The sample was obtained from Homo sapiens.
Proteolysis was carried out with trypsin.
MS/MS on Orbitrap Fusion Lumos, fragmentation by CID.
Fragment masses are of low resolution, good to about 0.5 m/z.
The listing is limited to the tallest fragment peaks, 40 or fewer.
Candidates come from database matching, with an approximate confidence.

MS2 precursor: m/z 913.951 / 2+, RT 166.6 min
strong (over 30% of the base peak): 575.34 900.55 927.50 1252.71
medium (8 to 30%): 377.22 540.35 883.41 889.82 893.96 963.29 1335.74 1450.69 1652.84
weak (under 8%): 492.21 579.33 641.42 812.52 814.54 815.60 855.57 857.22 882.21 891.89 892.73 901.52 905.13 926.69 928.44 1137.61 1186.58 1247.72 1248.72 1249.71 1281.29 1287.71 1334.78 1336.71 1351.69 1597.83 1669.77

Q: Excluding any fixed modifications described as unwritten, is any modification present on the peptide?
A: Yes. Reportable: a TMT 6/10/11-plex tag on the N-terminus.

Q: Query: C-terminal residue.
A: Residue: arginine (R).

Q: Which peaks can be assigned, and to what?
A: 575.34: y4 | 900.55: y7 +PLD | 1186.58: y10 +GND | 1287.71: y11 +T | 1450.69: y12 +Y | 377.22: b1 +[TMT6plex]-F | 540.35: b2 +Y | 641.42: b3 +T | 812.52: b5 +GN | 927.50: b6 +D | 1137.61: b8 +PL | 1252.71: b9 +D | 1351.69: b10 +V | 1652.84: b12 +WD | 883.41: y7-NH3 | 1334.78: b10-NH3 | 905.13: parent-H2O++ | 901.52: y7 M+1 | 928.44: b6 M+1

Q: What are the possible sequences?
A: [TMT6plex]-FYTGNDPLDVWDR (prob. 99%)

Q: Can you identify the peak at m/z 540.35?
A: The peak at m/z 540.35 belongs to b2, i.e. the first 2 residues (FY), charge 1+.

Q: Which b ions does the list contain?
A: b1, b2, b3, b5, b6, b8, b9, b10 and b12.

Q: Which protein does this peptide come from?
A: Mitotic checkpoint serine/threonine-protein kinase BUB1 beta (BUB1B, O60566), residues 68 to 80.